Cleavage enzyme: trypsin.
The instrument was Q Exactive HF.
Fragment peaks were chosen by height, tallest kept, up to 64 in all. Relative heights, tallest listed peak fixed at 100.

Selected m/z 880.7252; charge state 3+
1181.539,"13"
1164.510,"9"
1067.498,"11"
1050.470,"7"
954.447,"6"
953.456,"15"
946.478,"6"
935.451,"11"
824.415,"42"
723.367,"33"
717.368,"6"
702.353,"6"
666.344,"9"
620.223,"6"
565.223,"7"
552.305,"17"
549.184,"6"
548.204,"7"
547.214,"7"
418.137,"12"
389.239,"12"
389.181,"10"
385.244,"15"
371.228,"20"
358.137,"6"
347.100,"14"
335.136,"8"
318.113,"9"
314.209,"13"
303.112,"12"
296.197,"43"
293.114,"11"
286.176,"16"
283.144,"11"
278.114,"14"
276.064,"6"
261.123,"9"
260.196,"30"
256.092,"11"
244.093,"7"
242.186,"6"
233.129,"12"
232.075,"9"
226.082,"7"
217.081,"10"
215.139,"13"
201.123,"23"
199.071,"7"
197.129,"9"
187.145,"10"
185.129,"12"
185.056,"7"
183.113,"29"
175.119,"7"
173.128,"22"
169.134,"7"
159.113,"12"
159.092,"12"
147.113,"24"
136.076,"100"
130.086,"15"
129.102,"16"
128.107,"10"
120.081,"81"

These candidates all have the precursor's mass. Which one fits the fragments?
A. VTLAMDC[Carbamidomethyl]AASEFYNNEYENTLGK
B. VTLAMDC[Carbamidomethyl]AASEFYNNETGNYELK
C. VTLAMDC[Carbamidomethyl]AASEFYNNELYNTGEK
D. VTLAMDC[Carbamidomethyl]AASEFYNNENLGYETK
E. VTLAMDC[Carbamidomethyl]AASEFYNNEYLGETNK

(B)
Ion types: b and y; matched: 9 for A, 13 for B, 8 for C, 8 for D and 8 for E.

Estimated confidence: near certain
Fragment assignments:
* 147.11 = y1
* 260.20 = y2
* 389.24 = y3
* 552.31 = y4
* 666.34 = y5
* 723.37 = y6
* 824.42 = y7
* 953.46 = y8
* 1067.50 = y9
* 1181.54 = y10
* 201.12 = b2
* 314.21 = b3
* 385.24 = b4
* 129.10 = y1-H2O
* 130.09 = y1-NH3
* 242.19 = y2-H2O
* 371.23 = y3-H2O
* 935.45 = y8-H2O
* 1050.47 = y9-NH3
* 1164.51 = y10-NH3
* 183.11 = b2-H2O
* 296.20 = b3-H2O
* 173.13 = a2
* 185.13 = int LA
* 187.15 = int TL-CO
* 197.13 = int TL-H2O
* 199.07 = int SE-H2O
* 215.14 = int TL
* 217.08 = int SE
* 226.08 = int NE-H2O
* 232.08 = int C[Carbamidomethyl]A
* 244.09 = int NE
* 276.06 = int DC[Carbamidomethyl]
* 278.11 = int YN
* 286.18 = int TLA
* 293.11 = int YE
* 303.11 = int C[Carbamidomethyl]AA
* 318.11 = int AMD
* 335.14 = int GNY
* 347.10 = int DC[Carbamidomethyl]A
* 358.14 = int NNE
* 418.14 = int DC[Carbamidomethyl]AA
* 120.08 = imm(F)
* 136.08 = imm(Y)